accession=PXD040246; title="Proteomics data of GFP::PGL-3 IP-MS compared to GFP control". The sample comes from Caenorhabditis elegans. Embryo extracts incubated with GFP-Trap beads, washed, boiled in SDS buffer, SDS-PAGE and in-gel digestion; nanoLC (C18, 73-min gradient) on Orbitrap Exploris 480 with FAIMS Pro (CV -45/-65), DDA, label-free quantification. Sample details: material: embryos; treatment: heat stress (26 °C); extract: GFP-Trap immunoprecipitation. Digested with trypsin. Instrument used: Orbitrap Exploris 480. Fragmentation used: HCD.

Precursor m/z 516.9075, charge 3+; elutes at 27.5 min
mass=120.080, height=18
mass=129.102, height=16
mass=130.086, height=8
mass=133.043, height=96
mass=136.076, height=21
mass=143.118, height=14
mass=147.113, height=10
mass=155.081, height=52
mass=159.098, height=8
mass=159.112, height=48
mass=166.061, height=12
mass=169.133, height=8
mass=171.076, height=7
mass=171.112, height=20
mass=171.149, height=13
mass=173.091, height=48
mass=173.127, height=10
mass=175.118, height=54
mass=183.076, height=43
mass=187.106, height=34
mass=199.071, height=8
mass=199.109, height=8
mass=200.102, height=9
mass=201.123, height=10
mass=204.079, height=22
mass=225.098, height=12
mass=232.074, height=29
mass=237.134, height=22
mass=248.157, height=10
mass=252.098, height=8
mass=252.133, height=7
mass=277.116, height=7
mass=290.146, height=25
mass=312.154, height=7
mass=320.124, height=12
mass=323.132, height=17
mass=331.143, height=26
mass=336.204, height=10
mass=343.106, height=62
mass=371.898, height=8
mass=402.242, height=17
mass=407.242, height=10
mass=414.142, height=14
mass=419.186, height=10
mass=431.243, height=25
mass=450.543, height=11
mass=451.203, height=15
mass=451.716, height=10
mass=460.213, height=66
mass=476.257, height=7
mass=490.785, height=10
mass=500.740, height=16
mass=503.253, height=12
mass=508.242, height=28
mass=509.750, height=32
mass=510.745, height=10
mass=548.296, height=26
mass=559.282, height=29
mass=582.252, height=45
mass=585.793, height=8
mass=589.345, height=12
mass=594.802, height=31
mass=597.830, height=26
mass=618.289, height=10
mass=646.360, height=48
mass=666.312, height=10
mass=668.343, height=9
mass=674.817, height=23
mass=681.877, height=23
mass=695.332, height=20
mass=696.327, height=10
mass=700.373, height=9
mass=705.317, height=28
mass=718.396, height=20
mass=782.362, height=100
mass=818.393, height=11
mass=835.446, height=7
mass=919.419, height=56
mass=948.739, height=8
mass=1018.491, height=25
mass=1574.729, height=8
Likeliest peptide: EAC[Carbamidomethyl]AVVHSIYEDR
Confidence: 99%
Formula: C65H101N19O23S; Monoisotopic mass: 1547.7038 Da; Precursor mass error: -2.0 ppm; Intensity explained: 58%; Protein match: Clustered mitochondria protein homolog (clu-1, P34466); Position in protein: 680-692; Protein's organism: Caenorhabditis elegans; Measured neutral mass: 1547.701 Da; Order taken from the database: E1-A2
Peak labels: 782.362 is y6, 133.043 is immonium C(cam), 460.213 is y7²⁺, 343.106 is b3-H2O, 919.419 is y7, 175.118 is y1, 173.091 is a2, 582.252 is y4, 183.076 is b2-H2O, 509.750 is y8²⁺, 594.802 is y10²⁺, 232.074 is int. AC[Carbamidomethyl], 559.282 is y9²⁺, 331.143 is int. C[Carbamidomethyl]AV, 290.146 is y2, 1018.491 is y8, 674.817 is y11²⁺, 237.134 is int. VH, 204.079 is int. AC[Carbamidomethyl]-CO, 136.076 is immonium Y, 695.332 is y5, 171.112 is int. AV, 500.740 is y8-H2O²⁺, 451.203 is y7-H2O²⁺, 414.142 is b4-H2O, 143.118 is int. AV-CO, 225.098 is int. HS, 666.312 is y11-NH3²⁺, 201.123 is int. SI, 419.186 is y3, 336.204 is int. VVH, 173.127 is int. SI-CO, 585.793 is y10-H2O²⁺